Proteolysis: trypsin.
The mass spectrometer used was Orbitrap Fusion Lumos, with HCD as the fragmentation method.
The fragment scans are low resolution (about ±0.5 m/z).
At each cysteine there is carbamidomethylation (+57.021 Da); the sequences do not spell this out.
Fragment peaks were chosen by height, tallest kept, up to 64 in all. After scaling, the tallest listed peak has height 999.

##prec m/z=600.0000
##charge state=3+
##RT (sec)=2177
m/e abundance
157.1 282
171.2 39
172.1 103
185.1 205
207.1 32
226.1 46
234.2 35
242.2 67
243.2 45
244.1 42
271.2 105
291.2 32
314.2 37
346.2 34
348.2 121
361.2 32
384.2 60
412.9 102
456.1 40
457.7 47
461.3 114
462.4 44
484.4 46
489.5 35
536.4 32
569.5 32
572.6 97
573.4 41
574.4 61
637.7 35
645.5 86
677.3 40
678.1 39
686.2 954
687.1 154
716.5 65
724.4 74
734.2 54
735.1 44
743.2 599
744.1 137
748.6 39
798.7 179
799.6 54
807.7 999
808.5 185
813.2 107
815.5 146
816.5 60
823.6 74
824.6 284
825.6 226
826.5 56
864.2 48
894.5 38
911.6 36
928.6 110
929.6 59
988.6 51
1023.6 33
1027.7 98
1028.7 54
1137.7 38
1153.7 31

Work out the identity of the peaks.
157.1 a(2); 185.1 b(2); 234.2 y(2); 291.2 y(3); 314.2 b(3); 348.2 y(4); 461.3 y(5); 462.4 y(5) M+1; 574.4 y(6); 637.7 y(12)²⁺; 645.5 y(7); 686.2 y(13)²⁺; 743.2 y(14)²⁺; 798.7 y(15)-H2O²⁺; 807.7 y(15)²⁺; 864.2 y(16)²⁺; 988.6 y(10); 1153.7 b(10)

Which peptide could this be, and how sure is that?
ALENPERPFVAILGGSK
Match probability: 0.99

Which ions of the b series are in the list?
b2, b3 and b10.

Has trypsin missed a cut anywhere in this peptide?
There are none.

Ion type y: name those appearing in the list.
y2, y3, y4, y5, y6, y7, y10, y12, y13, y14, y15 and y16.

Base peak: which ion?
What appears at m/z 807.7 is y(15)²⁺, namely the last 15 residues (ENPERPFVAILGGSK), charge 2+.